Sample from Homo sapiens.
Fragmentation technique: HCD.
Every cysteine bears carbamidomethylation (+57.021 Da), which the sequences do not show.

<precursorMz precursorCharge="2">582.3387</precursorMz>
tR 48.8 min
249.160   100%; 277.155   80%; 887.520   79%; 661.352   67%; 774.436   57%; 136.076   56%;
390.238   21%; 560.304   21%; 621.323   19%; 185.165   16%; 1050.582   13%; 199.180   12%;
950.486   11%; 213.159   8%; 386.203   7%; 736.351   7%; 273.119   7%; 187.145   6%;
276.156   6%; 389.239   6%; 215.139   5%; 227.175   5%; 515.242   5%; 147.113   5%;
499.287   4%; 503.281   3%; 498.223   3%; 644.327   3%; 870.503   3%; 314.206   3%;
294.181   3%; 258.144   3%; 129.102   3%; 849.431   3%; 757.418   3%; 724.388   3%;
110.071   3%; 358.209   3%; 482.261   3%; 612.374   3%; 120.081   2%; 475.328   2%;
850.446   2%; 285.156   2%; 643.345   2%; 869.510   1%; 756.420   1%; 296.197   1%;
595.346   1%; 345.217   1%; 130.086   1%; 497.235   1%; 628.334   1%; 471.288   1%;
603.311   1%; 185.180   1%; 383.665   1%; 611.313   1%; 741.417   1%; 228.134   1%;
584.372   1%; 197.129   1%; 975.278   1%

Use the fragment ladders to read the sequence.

In neutral form, the 2+ precursor at m/z 582.3387 has a mass of 1162.663 Da.

y series | from C-terminus | start H2O + H+ (19.018):
y1 147.113: +128.095 = K
y2 276.156: +129.043 = E
y3 389.239: +113.083 = L/I
y4 503.281: +114.042 = N
y5 560.304: +57.023 = G
y6 661.352: +101.048 = T
y7 774.436: +113.084 = L/I
y8 887.520: +113.084 = L/I
y9 1050.582: +163.062 = Y
Interval from the last y ion to the full peptide (MH+): 113.09 = L/I

b fragments, read from the N-terminus, starting with one proton (1.007):
b2 277.155: +276.148 = a gap that could be L/I + Y
b3 390.238: +113.083 = L/I

Assigned peptide LYLITGNLEK, theoretical mass 1162.660 Da. Caveat: nothing in these steps tells L from I.

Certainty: 99%
Explained peaks: y1 147.113, y2 276.156, y3 389.239, y4 503.281, y5 560.304, y6 661.352, y7 774.436, y8 887.520, y9 1050.582, b2 277.155, b3 390.238, y1-H2O 129.102, y1-NH3 130.086, y2-H2O 258.144, y6-H2O 643.345, y6-NH3 644.327, y7-H2O 756.420, y8-H2O 869.510, b7-H2O 757.418, b8-H2O 870.503, a2 249.160, internal IT-CO 187.145, internal IT-H2O 197.129, internal LI-CO 199.180, internal IT 215.139, internal LI 227.175, internal NL 228.134, internal TGN 273.119, internal GNL 285.156, internal ITGN 386.203, immonium Y 136.076